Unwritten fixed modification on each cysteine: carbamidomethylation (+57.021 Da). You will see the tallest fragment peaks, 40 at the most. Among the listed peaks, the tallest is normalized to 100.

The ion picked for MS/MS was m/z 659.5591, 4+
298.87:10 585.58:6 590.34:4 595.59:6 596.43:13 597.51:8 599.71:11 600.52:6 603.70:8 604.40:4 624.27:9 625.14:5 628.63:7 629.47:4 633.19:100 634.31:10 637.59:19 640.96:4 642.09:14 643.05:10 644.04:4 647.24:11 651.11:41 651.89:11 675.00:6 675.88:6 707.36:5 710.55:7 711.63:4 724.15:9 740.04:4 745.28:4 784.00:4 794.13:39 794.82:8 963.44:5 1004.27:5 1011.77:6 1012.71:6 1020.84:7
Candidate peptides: unassigned

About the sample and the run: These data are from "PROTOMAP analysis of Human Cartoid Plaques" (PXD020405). Taxonomy: Homo sapiens. Sample details: material: carotid atherosclerotic plaque tissue; clinical group: carotid atherosclerosis; method: SDS-PAGE in-gel tryptic digest, label-free LC-MS/MS; fraction: gel band 9. Digested with trypsin. MS2 fragmentation method: CID. MS2 resolution: low (0.5 m/z tolerance).